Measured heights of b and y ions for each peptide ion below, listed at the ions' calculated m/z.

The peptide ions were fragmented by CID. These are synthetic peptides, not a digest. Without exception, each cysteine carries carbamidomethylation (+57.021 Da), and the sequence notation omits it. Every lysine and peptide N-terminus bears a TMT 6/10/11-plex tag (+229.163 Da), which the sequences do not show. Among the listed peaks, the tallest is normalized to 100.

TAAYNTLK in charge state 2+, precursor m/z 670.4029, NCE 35
331.218 59 b1
376.276 98 y1
402.255 73 b2
473.292 94 b3
489.360 55 y2
590.407 52 y3
636.355 61 b4
704.450 81 y4
750.398 53 b5
851.446 57 b6
867.514 100 y5
938.551 80 y6
964.530 46 b7
1009.588 76 y7

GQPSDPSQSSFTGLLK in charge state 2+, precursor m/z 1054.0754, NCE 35
376.276 9 y1
415.250 14 b2
489.360 5 y2
599.335 4 b4
602.444 2 y3
659.465 7 y4
697.398 4 y11²⁺
714.362 100 b5
760.513 7 y5
811.415 1 b6
846.954 5 y14²⁺
898.447 2 b7
907.581 6 y6
994.613 7 y7
1026.505 8 b8
1081.646 8 y8
1113.537 2 b9
1200.569 1 b10
1209.704 2 y9
1296.736 2 y10
1347.638 2 b11
1393.789 95 y11
1448.686 2 b12
1505.707 2 b13
1508.816 2 y12
1618.791 4 b14
1692.901 10 y14
1731.875 5 b15

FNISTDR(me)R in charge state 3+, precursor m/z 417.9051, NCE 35
173.121 100 y2²⁺
175.119 14 y1
230.635 4 y3²⁺
281.159 3 y4²⁺
324.675 5 y5²⁺
345.236 5 y2
377.239 5 b1
381.217 3 y6²⁺
438.238 2 y7²⁺
460.263 2 y3
491.282 38 b2
539.298 18 b7²⁺
561.310 4 y4
604.366 16 b3
648.342 2 y5
691.398 3 b4
907.472 43 b6

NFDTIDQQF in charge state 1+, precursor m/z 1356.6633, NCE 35
491.282 3 b2
606.308 35 b3
707.356 11 b4
820.440 19 b5
935.467 100 b6
1063.526 27 b7
1191.584 42 b8

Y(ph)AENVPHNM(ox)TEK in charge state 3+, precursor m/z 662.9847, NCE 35
376.276 45 y1
377.204 16 y4²⁺
434.226 2 y5²⁺
473.200 5 b1
502.755 14 y6²⁺
505.318 10 y2
544.237 5 b2
551.282 77 y7²⁺
560.755 19 b7²⁺
600.816 17 y8²⁺
606.366 24 y3
617.776 35 b8²⁺
673.280 10 b3
691.294 7 b9²⁺
722.359 4 y10²⁺
741.818 2 b10²⁺
753.401 9 y4
757.877 4 y11²⁺
787.323 29 b4
806.339 10 b11²⁺
867.444 26 y5
886.391 100 b5
983.444 2 b6
1004.503 4 y6
1101.556 5 y7
1120.503 3 b7

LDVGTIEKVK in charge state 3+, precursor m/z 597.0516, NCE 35
188.642 2 y1²⁺
343.254 12 b1
376.276 28 y1
416.805 45 y3²⁺
458.281 61 b2
475.344 16 y2
481.326 15 y4²⁺
537.868 8 y5²⁺
557.350 13 b3
614.371 3 b4
616.903 33 y7²⁺
657.905 29 b8²⁺
666.437 100 y8²⁺
707.440 32 b9²⁺
715.419 14 b5
723.950 54 y9²⁺
828.503 6 b6
832.602 7 y3
957.545 14 b7
961.645 4 y4
1074.729 2 y5
1175.776 4 y6
1232.798 2 y7